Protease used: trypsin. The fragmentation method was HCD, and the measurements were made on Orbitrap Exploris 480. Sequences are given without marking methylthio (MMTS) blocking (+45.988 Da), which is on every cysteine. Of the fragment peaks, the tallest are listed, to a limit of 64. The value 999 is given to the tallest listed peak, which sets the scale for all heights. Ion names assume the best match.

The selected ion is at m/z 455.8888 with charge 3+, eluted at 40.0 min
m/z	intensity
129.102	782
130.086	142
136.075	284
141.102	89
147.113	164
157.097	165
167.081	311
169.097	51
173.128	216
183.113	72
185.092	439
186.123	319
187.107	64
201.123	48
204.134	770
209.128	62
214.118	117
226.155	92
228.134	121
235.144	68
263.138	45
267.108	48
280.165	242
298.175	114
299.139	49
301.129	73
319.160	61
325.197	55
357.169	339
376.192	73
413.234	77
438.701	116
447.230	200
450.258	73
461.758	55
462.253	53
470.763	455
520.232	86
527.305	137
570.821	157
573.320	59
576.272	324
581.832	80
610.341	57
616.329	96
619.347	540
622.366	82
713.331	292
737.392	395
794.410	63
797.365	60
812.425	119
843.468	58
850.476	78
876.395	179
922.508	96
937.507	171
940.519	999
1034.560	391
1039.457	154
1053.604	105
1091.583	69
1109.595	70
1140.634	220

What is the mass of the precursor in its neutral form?
Multiplying (m/z − 1.00728) by 3 gives a neutral mass of 1364.645 Da.

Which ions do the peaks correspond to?
136.075 Imm-Y, 228.134 b2+, 357.169 y7++, 376.192 y4+, 438.701 y8++, 447.230 y5+, 520.232 y9++, 576.272 y6+, 713.331 y7+, 876.395 y8+, 1039.457 y9+

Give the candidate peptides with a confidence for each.
INVYYHEASGGR
Posterior probability: 99%
Next best: none in contention
Apparently also in the isolation window: KPSLPARPSLDGK/3 at m/z 455.93, with 147.113 y1+, 204.134 y2+, 226.155 b2+, 319.160 y3+, 616.329 y6+, 843.468 y8+, 940.519 y9+, 1053.604 y10+, 1140.634 y11+